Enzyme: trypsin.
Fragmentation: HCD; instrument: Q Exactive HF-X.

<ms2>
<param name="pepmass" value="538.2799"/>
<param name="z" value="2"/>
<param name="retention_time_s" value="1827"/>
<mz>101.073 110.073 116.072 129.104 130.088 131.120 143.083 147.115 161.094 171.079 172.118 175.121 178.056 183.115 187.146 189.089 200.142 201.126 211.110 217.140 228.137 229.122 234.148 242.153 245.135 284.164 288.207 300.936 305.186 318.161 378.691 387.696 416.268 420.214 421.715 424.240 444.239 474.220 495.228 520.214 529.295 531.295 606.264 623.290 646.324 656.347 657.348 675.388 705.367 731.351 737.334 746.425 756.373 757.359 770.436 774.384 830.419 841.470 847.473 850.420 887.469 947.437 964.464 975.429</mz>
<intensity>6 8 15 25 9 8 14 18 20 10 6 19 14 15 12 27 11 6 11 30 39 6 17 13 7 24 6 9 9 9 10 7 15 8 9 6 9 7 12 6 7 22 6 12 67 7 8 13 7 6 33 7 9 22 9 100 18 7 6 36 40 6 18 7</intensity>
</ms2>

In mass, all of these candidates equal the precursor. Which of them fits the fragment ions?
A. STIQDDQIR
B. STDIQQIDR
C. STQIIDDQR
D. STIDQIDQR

Best fit: A
How many b and y ions does each candidate match? 10 for A, 5 for B, 5 for C and 7 for D.

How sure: 0.99
Assignments: 774.384 y_6, 646.324 y_5, 887.469 y_7, 189.089 b_2, 284.164 b_3-H2O, 531.295 y_4, 757.359 y_6-NH3, 161.094 a_2, 175.121 y_1, 416.268 y_3, 242.153 int(IQ), 171.079 b_2-H2O, 378.691 y_6-H2O++, 444.239 y_7++, 756.373 y_6-H2O, 387.696 y_6++, 288.207 y_2, 101.073 imm(Q)
Probable second peptide in the scan: LNLNQC(cam)TSK (2+), giving 147.115 y_1, 228.137 b_2, 234.148 y_2, 495.228 y_4, 623.290 y_5, 737.334 y_6, 850.420 y_7, 964.464 y_8